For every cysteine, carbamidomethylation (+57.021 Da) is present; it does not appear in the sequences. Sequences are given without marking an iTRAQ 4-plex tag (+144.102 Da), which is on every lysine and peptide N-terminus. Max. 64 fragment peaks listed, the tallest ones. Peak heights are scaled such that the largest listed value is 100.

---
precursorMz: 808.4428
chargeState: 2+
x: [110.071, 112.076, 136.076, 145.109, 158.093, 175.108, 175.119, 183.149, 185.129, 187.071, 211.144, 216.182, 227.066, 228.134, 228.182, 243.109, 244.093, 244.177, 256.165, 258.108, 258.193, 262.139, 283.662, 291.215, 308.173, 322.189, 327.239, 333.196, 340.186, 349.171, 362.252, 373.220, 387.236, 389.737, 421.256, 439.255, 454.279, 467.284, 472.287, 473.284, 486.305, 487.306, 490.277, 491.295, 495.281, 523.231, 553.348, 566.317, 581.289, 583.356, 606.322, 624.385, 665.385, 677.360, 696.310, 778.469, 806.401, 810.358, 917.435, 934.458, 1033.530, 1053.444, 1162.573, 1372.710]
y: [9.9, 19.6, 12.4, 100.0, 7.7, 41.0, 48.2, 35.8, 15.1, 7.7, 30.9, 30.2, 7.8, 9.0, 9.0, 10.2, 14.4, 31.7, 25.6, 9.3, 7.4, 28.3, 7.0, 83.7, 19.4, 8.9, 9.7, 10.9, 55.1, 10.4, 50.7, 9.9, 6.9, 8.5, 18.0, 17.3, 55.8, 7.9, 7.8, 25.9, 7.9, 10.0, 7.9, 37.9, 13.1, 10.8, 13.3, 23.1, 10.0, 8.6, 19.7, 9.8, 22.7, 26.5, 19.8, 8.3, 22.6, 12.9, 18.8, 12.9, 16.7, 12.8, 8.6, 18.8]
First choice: VPLEVQEADEAK
Est. probability: 0.99
Modified residues: only the fixed ones | Molecular formula: C65[13C]6H118N16[15N]2O24 | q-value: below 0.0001 | Species: Mus musculus | Order not fixed by the main ion series: P2-L3
Assignments: {"291.215": "y(1)", "362.252": "y(2)", "491.295": "y(3)", "606.322": "y(4)", "677.360": "y(5)", "806.401": "y(6)", "934.458": "y(7)", "1033.530": "y(8)", "1162.573": "y(9)", "1372.710": "y(11)", "244.177": "b(1)", "583.356": "b(4)", "473.284": "y(3)-H2O", "917.435": "y(7)-NH3", "216.182": "a(1)", "340.186": "int(PLE)", "439.255": "int(PLEV)", "145.109": "intact tag"}

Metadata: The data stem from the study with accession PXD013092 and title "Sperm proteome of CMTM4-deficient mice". The sample derives from Mus musculus. Sample conditions: material: sperm; itraq mix: Cmtm4 knockout and wild type. The peptides come from proteins digested with trypsin. What were the spectra measured on? Q Exactive.